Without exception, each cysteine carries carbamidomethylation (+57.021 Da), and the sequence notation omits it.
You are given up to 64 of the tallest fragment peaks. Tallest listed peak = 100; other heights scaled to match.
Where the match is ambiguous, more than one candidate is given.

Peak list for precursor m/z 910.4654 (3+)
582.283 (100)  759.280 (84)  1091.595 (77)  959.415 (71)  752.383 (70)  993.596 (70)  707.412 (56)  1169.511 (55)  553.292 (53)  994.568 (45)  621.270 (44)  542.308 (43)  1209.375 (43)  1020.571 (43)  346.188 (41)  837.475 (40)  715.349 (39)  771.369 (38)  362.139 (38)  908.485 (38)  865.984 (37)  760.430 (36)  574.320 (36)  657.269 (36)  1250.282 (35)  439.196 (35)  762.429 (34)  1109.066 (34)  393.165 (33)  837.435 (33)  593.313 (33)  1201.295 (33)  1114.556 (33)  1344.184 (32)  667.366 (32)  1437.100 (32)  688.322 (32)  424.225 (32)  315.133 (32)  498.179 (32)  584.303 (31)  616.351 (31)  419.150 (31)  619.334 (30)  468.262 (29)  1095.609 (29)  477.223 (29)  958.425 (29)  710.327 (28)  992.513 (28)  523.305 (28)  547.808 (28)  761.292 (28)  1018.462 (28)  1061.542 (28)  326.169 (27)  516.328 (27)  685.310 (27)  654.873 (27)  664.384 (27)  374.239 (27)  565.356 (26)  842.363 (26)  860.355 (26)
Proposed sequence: NAIEDGCVVPGAGAVEVAIAEALVNYK
Chance of being right: 60%
Interpreted peaks:
- y_3, 424.225
- y_5-NH3, 619.334
- y_6, 707.412
- b_9, 958.425
- y_9, 1020.571
- y_10, 1091.595

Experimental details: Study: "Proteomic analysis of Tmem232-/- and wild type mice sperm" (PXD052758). organism=Mus musculus. Experimental condition: material: sperm from caudal epididymis; time: 8 weeks old; multiplexed genotypes: Tmem232 knockout and wild type. The protease used was trypsin. Instrument: timsTOF Pro. Where isotope peaks gave a fragment's charge, it was converted to its singly charged m/z.